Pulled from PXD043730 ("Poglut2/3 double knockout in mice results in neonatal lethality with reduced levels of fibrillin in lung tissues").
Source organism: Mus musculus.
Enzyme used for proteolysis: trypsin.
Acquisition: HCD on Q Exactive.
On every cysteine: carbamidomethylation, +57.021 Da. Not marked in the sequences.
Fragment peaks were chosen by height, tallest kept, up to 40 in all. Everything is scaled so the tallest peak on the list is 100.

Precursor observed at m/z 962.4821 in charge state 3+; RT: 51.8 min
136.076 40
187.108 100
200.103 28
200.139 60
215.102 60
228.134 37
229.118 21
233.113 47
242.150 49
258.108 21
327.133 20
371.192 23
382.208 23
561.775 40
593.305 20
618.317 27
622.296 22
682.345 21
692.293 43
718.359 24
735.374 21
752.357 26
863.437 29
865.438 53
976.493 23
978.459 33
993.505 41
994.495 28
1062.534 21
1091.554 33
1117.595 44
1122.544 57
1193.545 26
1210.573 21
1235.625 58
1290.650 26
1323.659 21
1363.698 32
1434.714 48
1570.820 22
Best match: KLHDEEIQELQAQIQEQHVQIDVD
Posterior probability: 0.90
Elemental formula: C123H197N35O45 | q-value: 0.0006 | Species: Mus musculus | Observed mass: 2884.424 Da
Peak annotations:
ion	m/z
y2	233.113
y10	1210.573
y11	1323.659
b6	752.357
b7	865.438
b8	993.505
b9	1122.544
b9 2+	561.775
b10	1235.625
b10 2+	618.317
b11	1363.698
b11 2+	682.345
b12	1434.714
y2-H2O	215.102
y10-NH3	1193.545
int QA	200.103
int VQ-CO	200.139
int VQ	228.134
int ID	229.118
int IQ	242.150
int QE	258.108
int EIQ	371.192